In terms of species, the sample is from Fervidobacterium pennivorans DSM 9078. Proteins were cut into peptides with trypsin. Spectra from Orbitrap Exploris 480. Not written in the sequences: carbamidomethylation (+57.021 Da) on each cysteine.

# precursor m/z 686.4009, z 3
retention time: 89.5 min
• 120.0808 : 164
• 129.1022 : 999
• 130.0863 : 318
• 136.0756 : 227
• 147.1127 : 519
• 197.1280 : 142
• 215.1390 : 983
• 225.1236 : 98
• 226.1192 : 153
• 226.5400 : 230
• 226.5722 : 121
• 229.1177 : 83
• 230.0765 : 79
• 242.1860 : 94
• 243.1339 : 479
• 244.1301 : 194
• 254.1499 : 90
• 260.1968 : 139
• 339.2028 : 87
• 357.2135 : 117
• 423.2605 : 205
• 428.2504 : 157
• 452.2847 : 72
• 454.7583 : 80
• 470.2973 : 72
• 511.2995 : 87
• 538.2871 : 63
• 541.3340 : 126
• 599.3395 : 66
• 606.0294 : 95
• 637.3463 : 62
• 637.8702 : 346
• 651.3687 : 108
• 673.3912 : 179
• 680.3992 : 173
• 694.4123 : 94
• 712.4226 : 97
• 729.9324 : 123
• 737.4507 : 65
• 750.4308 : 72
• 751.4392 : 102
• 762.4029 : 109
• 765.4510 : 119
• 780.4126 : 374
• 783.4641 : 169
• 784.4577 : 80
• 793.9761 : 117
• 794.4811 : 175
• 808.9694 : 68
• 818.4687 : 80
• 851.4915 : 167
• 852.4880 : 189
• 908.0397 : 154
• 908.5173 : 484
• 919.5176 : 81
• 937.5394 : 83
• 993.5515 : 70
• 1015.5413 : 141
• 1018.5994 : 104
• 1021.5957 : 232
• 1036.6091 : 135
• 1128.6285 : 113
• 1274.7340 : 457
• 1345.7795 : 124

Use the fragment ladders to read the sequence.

The precursor at m/z 686.4009, charge 3+, has a neutral mass of 2056.181 Da.

y ladder from the C-terminus, baseline water + proton = 19.018:
y1 147.1127: +128.0949 = K
y2 260.1968: +113.0841 = L/I
y3 423.2605: +163.0637 = Y
y4 538.2871: +115.0266 = D
y5 651.3687: +113.0816 = L/I
y6 780.4126: +129.0439 = E
y7 908.5173: +128.1047 = K
y8 1021.5957: +113.0784 = L/I
y? 1274.7340: +253.1383 = a gap (could be P + R, in either order)
y? 1345.7795: +71.0455 = A
Delta mass, final y ion to intact peptide (MH+): 711.41 = a stretch of undetermined residues

The b ions, taken from the N-terminus, build up from a proton (1.007):
b2 243.1339: +242.1266 = a gap (could be E + L/I, or K + N, in either order)
b? 599.3395: +356.2056 = a stretch of undetermined residues
b? 712.4226: +113.0831 = L/I
b? 783.4641: +71.0415 = A
b? 937.5394: +154.0753 = a gap (could be G + P, in either order)
b? 1036.6091: +99.0697 = V

From these steps alone: (242.1266 Da)(356.2056 Da)LA(154.0753 Da)VLKELDYLK. Read L as L or I.

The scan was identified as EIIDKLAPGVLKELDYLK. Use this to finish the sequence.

EI accounts for the 242.1266 gap (calc. 242.127).
IDK accounts for the 356.2056 gap (calc. 356.206).
PG accounts for the 154.0753 gap (calc. 154.074).
Its calculated mass is 2056.182 Da, and the precursor gives 2056.181.

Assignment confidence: confident, 99%
Assignments:
- 129.1022: y(1)-H2O
- 130.0863: y(1)-NH3
- 136.0756: imm Y
- 147.1127: y(1)
- 215.1390: a(2)
- 225.1236: b(2)-H2O
- 226.1192: internal-APG
- 229.1177: internal-ID
- 242.1860: y(2)-H2O
- 243.1339: b(2)
- 244.1301: internal-DK
- 254.1499: internal-PGV
- 260.1968: y(2)
- 339.2028: internal-LAPG
- 357.2135: internal-IDK
- 423.2605: y(3)
- 428.2504: internal-DKLA
- 454.7583: y(7)²⁺
- 470.2973: internal-IIDK
- 511.2995: y(8)²⁺
- 538.2871: y(4)
- 599.3395: b(5)
- 637.8702: y(11)²⁺
- 651.3687: y(5)
- 673.3912: y(12)²⁺
- 680.3992: prec-H2O³⁺
- 694.4123: b(6)-H2O
- 712.4226: b(6)
- 729.9324: y(13)²⁺
- 762.4029: y(6)-H2O
- 765.4510: b(7)-H2O
- 780.4126: y(6)
- 783.4641: b(7)
- 793.9761: y(14)²⁺
- 794.4811: y(14)²⁺ iso1
- 808.9694: b(15)-H2O²⁺
- 851.4915: y(15)²⁺
- 908.0397: y(16)²⁺
- 908.5173: y(7)
- 919.5176: b(9)-H2O
- 937.5394: b(9)
- 1018.5994: b(10)-H2O
- 1021.5957: y(8)
- 1036.6091: b(10)
- 1274.7340: y(11)
- 1345.7795: y(12)